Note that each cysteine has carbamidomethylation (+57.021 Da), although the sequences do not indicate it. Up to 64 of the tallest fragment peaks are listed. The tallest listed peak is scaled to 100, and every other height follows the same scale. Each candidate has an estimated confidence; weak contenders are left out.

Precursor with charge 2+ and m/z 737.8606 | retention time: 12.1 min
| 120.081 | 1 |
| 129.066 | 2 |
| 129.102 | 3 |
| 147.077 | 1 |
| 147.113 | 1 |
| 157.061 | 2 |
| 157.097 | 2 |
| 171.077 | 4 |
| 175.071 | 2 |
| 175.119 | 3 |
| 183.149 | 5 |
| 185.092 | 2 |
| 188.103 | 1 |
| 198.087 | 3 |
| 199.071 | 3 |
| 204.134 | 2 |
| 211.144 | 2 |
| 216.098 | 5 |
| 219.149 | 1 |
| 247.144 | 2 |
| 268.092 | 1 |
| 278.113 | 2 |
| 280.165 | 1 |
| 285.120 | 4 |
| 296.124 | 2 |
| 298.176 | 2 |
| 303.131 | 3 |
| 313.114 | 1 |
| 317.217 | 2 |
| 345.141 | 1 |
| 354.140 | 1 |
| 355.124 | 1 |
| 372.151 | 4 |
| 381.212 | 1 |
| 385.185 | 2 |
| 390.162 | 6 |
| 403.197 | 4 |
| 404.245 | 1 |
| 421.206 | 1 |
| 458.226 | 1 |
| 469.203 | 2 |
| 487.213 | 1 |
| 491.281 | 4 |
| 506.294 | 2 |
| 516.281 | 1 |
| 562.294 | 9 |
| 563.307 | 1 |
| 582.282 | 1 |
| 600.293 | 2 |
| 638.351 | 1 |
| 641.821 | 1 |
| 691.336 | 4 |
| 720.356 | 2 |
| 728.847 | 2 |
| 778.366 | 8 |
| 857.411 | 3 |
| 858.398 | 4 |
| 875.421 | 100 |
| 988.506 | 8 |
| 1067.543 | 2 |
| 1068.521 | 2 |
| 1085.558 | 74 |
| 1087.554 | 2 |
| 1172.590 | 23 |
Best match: SSQSPLPSEGTQTR
Match confidence: 0.99
Mods: none
Elemental formula: C59H99N19O25
Precursor mass error: +0.5 ppm
Matched intensity: 83%
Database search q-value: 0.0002
Source protein: Leupaxin isoform X8 (LOC551919, A0A7M7IHG3)
Location: 268-281
Species: Apis mellifera
Measured neutral mass: 1473.707 Da
Stretches of unproven order: G10-T13
Fragment assignments: 147.077 a2 | 157.061 b2-H2O | 157.097 int(SP-CO) | 175.071 b2 | 175.119 y1 | 183.149 int(PL-CO) | 185.092 int(SP) | 188.103 int(SQ-CO) | 198.087 int(SQ-H2O) | 211.144 int(PL) | 216.098 int(SQ) | 280.165 int(SPL-H2O) | 285.120 b3-H2O | 298.176 int(SPL) | 303.131 b3 | 372.151 b4-H2O | 390.162 b4 | 469.203 b5-H2O | 487.213 b5 | 562.294 y5 | 582.282 b6-H2O | 600.293 b6 | 641.821 y12-H2O++ | 691.336 y6 | 778.366 y7 | 857.411 y8-H2O | 858.398 y8-NH3 | 875.421 y8 | 988.506 y9 | 1067.543 y10-H2O | 1085.558 y10 | 1172.590 y11

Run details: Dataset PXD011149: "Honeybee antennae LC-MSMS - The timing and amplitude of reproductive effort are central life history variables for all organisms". The sample was obtained from Apis mellifera. Proteolysis was carried out with trypsin. The mass spectrometer was Q Exactive.